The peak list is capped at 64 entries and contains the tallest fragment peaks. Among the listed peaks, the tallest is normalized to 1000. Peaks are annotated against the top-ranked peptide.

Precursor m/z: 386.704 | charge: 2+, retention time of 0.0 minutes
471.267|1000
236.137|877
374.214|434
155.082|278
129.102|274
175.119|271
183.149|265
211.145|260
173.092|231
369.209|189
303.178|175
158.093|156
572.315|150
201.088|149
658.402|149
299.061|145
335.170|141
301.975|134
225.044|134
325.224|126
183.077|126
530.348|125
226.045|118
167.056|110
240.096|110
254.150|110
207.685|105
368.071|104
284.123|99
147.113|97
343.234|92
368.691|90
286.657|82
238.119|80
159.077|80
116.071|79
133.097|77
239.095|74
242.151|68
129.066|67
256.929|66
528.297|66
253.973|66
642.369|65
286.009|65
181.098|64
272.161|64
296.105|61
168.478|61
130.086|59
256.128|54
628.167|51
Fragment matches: y4 471.27, y4 2+ 236.14, y3 374.21, y1 175.12, a2 173.09, y2 303.18, y1-NH3 158.09, y5 572.32, b2 201.09, b2-H2O 183.08, b3-H2O 284.12
ID: EATPAQR
Confidence in the match: very high
Modified residues: none
Elemental formula: C31H53N11O12
Theoretical neutral mass: 771.3875 Da
Intensity explained: 45%
Bond coverage: 5 of 6

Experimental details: Protein digestion was performed with trypsin. Spectra from Q Exactive, fragmentation method HCD.